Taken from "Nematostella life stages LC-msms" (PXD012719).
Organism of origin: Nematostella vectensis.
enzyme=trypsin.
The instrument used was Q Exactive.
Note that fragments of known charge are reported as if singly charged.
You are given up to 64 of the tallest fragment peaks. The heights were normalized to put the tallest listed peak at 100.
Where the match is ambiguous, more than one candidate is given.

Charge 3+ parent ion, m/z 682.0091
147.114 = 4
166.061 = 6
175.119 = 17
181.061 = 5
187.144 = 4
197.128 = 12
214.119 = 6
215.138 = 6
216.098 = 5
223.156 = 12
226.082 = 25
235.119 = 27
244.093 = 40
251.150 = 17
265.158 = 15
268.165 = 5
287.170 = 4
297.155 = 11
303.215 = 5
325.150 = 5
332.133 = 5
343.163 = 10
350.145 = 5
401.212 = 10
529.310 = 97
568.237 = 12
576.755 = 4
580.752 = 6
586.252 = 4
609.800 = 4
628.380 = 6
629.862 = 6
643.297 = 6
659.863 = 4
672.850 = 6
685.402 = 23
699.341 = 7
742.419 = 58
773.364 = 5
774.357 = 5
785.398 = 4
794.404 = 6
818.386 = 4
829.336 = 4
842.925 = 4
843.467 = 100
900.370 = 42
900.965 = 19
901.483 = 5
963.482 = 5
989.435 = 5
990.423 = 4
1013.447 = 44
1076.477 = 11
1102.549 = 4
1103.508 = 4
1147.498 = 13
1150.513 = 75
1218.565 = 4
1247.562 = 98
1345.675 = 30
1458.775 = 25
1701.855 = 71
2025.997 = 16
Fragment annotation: 147.114 y1, 303.215 y2, 529.310 y4, 265.158 y4^2+, 628.380 y5, 685.402 y6, 742.419 y7, 843.467 y8, 1102.549 y10, 1345.675 y12, 1458.775 y13, 794.404 y14^2+, 1701.855 y15, 900.965 y16^2+, 244.093 b2, 343.163 b3, 586.252 b5, 699.341 b6, 785.398 y14-18^2+, 842.925 y15-17^2+, 226.082 b2-18, 325.150 b3-18, 568.237 b5-18, 643.297 b11-17^2+, 216.098 a2, 197.128 internal-VP, 214.119 internal-NV
Best hit: ENVNELKDC[Carbamidomethyl]VTGGVPERK (confidence 99%)
Modified residues: carbamidomethylation on C9
Formula: C84H142N26O31S
Mass error: -0.0 ppm
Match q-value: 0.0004
Taxon: Nematostella vectensis
Precursor neutral mass: 2043.005 Da